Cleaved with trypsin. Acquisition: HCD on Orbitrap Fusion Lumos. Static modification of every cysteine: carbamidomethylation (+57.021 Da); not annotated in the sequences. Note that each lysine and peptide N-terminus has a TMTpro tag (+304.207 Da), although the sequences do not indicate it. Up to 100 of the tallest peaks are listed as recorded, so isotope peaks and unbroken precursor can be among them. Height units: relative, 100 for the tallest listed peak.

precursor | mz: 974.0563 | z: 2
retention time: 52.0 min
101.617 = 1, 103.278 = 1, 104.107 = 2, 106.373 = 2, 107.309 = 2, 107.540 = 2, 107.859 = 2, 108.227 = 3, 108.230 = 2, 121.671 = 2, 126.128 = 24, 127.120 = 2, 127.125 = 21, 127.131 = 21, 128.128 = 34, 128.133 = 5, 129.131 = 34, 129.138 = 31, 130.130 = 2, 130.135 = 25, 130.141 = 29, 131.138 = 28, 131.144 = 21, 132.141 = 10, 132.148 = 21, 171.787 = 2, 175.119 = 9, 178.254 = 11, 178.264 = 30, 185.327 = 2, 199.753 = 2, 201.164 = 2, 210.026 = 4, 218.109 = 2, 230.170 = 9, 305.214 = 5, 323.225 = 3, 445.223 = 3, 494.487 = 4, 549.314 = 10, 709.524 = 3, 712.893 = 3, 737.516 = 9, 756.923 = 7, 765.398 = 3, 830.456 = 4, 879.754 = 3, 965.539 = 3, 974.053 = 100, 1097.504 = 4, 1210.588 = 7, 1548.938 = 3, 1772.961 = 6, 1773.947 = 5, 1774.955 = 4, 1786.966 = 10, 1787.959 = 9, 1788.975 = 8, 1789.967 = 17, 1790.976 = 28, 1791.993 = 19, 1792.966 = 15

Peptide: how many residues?
It contains 11 residues.

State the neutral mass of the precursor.
1946.098 Da, found by subtracting 1.00728 from the m/z and multiplying the difference by 2.

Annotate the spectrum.
175.119 is y1 | 549.314 is y4 | 1097.504 is y9 | 1210.588 is y10 | 737.516 is b1 | 756.923 is b8++ | 830.456 is b9++ | 709.524 is a1 | 965.539 is parent-NH3++ | 974.053 is parent++ | 305.214 is whole tag | 126.128 is reporter ion | 127.120 is reporter ion | 127.125 is reporter ion | 127.131 is reporter ion | 128.128 is reporter ion | 128.133 is reporter ion | 129.131 is reporter ion | 129.138 is reporter ion | 130.130 is reporter ion | 130.135 is reporter ion | 130.141 is reporter ion | 131.138 is reporter ion | 131.144 is reporter ion | 132.141 is reporter ion | 132.148 is reporter ion

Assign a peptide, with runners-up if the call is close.
KICTASENFLR - 0.99

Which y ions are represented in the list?
y1, y4, y9 and y10.

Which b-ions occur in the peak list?
b1, b8 and b9.